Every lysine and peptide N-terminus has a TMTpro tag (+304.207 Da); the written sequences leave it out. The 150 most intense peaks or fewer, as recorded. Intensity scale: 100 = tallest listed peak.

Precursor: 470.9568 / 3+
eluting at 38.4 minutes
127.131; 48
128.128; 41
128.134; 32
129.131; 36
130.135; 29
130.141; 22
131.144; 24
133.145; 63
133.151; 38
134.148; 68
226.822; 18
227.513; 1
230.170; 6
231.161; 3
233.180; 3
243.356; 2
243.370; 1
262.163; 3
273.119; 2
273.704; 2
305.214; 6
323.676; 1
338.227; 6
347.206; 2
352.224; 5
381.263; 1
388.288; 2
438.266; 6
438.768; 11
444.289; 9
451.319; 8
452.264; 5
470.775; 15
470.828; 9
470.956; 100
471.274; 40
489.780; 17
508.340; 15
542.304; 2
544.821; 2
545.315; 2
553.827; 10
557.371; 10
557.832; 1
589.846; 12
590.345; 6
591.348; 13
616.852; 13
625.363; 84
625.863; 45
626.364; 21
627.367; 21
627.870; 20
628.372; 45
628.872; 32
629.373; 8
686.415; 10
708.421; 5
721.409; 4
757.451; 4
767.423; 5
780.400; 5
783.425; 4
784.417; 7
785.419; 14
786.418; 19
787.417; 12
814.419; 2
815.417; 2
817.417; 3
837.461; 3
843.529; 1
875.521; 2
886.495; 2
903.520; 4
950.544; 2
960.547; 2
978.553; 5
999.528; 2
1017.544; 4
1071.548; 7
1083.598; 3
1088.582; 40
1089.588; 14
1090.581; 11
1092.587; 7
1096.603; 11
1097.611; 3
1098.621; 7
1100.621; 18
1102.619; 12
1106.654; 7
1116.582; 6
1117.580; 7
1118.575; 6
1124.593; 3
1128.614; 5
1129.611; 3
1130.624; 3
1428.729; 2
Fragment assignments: 451.32 is y1 +K, 508.34 is y2 +G, 708.42 is y4 +AE, 837.46 is y5 +E, 950.54 is y6 +L, 231.16 is b1++ +R, 352.22 is b3++ +LE, 903.52 is b5 +AE, 452.26 is b5++, 960.55 is b6 +G, 557.37 is b2-NH3, 686.42 is b3-NH3, 757.45 is b4-NH3, 886.50 is b5-NH3, 875.52 is a5, 470.96 is p+++, 305.21 is intact tag, 127.13 is reporter ion, 128.13 is reporter ion, 128.13 is reporter ion, 129.13 is reporter ion, 130.14 is reporter ion, 130.14 is reporter ion, 131.14 is reporter ion, 133.15 is reporter ion, 133.15 is reporter ion, 134.15 is reporter ion
Sequence: RLEAEGK (0.90)
PTMs: only the fixed ones; Calculated monoisotopic mass: 1409.8488 Da; Error: -0.1 ppm; Bond coverage: 5 of 6; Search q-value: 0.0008; Measured neutral mass: 1409.849 Da; Order taken from the database: A4-E5

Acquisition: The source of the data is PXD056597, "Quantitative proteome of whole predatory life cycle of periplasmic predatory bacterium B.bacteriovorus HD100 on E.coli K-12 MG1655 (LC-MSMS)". Sample origin: Bdellovibrio bacteriovorus HD100. Conditions of this sample: strain: HD100 and K-12 MG1655; material: cell pellet; genotype: wild type; medium: Ca/HEPES buffer. Protein digestion was performed with trypsin. MS instrument: Orbitrap Fusion Lumos.